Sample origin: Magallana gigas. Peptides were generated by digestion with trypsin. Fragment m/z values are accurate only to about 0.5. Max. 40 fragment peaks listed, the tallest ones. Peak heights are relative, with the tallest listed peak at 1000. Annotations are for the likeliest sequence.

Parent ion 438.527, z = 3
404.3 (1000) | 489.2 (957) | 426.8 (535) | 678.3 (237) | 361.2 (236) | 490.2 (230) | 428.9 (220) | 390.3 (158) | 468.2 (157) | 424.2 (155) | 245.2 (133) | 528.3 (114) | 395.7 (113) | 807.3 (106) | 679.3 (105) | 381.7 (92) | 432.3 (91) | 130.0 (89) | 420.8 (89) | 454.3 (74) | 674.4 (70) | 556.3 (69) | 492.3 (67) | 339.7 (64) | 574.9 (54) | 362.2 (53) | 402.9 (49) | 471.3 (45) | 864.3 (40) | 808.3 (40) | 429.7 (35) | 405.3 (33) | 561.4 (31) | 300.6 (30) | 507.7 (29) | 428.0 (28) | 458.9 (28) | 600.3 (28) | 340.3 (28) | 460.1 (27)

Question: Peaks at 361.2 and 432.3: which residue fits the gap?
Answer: The gap amounts to 71.1; the matching residue is alanine (A) at residue mass 71.0.

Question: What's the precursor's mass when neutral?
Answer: 1312.559 Da, the result of (m/z minus 1.00728) times 3.

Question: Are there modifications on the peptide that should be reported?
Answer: No reportable modification.

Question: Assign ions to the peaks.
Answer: 361.2 is y2 +WR | 432.3 is y3 +A | 489.2 is y4 +G | 245.2 is y4++ | 402.9 is y6++ +WE | 528.3 is y8++ +NH | 395.7 is y9+++ +E | 130.0 is b2++ +EE | 600.3 is y5-H2O | 492.3 is b4-H2O | 678.3 is b5-H2O | 339.7 is b5-H2O++ | 807.3 is b6-H2O | 404.3 is b6-H2O++ | 864.3 is b7-H2O | 468.2 is b8-H2O++ | 561.4 is b9-H2O++ | 362.2 is y2 iso1 | 490.2 is y4 iso1 | 679.3 is b5-H2O iso1

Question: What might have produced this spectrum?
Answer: EENHWEGAWR (0.99)

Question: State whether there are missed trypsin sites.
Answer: It has none.

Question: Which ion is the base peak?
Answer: m/z 404.3, ion b6-H2O++, the first 6 residues (EENHWE), charge 2+ after loss of water.

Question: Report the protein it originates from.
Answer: Uncharacterized protein (A0A8W8M9W7), residues 188 to 197 (shared; other genes: 1).